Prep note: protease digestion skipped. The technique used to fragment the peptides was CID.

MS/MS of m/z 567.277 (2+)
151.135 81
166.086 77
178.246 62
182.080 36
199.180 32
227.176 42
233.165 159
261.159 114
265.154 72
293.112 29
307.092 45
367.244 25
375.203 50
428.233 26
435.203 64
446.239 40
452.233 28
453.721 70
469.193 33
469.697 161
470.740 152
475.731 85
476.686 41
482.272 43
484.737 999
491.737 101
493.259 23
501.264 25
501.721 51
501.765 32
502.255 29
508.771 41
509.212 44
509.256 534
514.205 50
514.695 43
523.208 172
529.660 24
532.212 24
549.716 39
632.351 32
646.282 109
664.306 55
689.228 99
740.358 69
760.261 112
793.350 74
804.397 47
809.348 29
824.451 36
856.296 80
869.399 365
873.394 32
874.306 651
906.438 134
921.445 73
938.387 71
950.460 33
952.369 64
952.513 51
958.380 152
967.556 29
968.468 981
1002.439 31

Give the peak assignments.
y1 (166.09), y2 (265.15), b4 (482.27), b6 (740.36), b7 (869.40), b7²⁺ (435.20), b8 (968.47), b8²⁺ (484.74), y7-H2O²⁺ (452.23), b8-H2O (950.46), b8-H2O²⁺ (475.73), int PLR (367.24)

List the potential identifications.
DPLREEEVF [99%]